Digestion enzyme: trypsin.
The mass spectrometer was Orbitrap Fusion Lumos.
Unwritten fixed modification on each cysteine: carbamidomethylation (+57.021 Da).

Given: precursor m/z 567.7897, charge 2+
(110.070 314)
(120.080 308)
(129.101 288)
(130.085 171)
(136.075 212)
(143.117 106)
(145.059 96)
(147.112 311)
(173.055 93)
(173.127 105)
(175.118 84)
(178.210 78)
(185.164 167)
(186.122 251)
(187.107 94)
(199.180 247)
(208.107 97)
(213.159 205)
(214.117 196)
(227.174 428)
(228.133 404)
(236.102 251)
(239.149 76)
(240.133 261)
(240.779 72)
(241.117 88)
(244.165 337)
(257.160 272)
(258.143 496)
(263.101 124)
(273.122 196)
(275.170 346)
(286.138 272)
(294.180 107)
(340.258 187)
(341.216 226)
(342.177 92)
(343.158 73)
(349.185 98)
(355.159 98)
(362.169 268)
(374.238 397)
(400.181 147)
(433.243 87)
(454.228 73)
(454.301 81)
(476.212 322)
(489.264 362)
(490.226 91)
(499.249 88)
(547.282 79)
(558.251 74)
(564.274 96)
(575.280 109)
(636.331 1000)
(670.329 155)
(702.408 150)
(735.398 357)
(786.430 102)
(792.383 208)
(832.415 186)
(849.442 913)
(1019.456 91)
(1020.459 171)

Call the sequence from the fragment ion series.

Charge 2+ and m/z 567.7897 put the neutral mass of the precursor at 1133.565 Da.

Here is the y series, read from the C-terminus and starting from water plus a proton (19.018):
y1 147.112: +128.094 = K
y2 275.170: +128.058 = Q
y3 374.238: +99.068 = V
y4 489.264: +115.026 = D
y5 636.331: +147.067 = F
y6 735.398: +99.067 = V
y7 849.442: +114.044 = N
What remains between the final y ion and the whole peptide (MH+)? 285.13 = a gap that may be E + R, or V + W (this step gives no order)

Stepping through the b ions from the N-terminus, beginning from a proton (1.007):
b2 173.055: +172.048 = a gap that may be D + G (this step gives no order)
b3 286.138: +113.083 = L/I
b4 400.181: +114.043 = N
b5 499.249: +99.068 = V

The steps fix (172.048 Da)LNVFDVQK, where a mass stands for residues that they leave open. Leu and Ile weigh the same, so both are written L.

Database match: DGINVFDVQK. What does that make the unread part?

172.048: DG, 172.048 by calculation
Peptide mass: 1133.572 Da (calculated).

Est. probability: 99%
Peak identities:
- Imm-F, 120.080
- y1-H2O, 129.101
- y1-NH3, 130.085
- a2, 145.059
- y1, 147.112
- b2, 173.055
- internal NV-CO, 186.122
- internal NV, 214.117
- internal IN, 228.133
- y2-H2O, 257.160
- a3, 258.143
- internal FD, 263.101
- y2, 275.170
- b3, 286.138
- internal DVQ, 343.158
- internal VFD, 362.169
- y3, 374.238
- b4, 400.181
- internal NVFD, 476.212
- y4, 489.264
- internal FDVQ, 490.226
- b5, 499.249
- y5, 636.331
- y6, 735.398
- y7-NH3, 832.415
- y7, 849.442